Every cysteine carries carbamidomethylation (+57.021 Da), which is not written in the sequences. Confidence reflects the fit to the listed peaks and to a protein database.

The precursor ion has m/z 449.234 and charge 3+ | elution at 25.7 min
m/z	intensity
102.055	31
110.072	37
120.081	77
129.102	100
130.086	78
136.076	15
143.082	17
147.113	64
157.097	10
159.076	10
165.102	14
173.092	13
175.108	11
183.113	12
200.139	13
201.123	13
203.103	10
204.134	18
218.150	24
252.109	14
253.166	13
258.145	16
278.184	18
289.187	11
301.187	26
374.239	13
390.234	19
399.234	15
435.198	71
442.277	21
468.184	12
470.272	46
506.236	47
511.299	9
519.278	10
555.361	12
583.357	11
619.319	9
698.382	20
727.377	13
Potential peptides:
#1 RYDALSEHNLK: very high, 98%
Modifications: none | Molecular formula: C58H92N18O19 | Bonds covered: 6 of 10 | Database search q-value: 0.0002 | Source protein: Zinc fingers and homeoboxes protein 1 (Zhx1, P70121) | Location: 113-123 | Taxon: Mus musculus | Measured neutral mass: 1344.680 Da | Order taken from the database: R1-D3, S6-E7, N9-L10
Peak assignments: 102.055 -> imm(E), 110.072 -> imm(H), 129.102 -> y1-H2O, 130.086 -> y1-NH3, 136.076 -> imm(Y), 147.113 -> y1, 374.239 -> y3, 435.198 -> b3, 468.184 -> SEHN internal, 506.236 -> b4, 511.299 -> y4, 619.319 -> b5, 727.377 -> y6
Likely also present: LREALDEETAAK [z=3] - 218.150 -> y2, 289.187 -> y3, 390.234 -> y4, 399.234 -> b3, 470.272 -> b4, 519.278 -> y5, 583.357 -> b5, 698.382 -> b6

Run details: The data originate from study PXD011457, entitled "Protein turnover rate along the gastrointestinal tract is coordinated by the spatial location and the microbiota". The biological material was derived from Mus musculus. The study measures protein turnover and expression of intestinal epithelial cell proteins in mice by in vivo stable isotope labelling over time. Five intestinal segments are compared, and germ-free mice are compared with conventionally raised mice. Recorded for this sample: fraction: SAX fraction pH 11. enzyme=trypsin. Fragment ions were generated by HCD.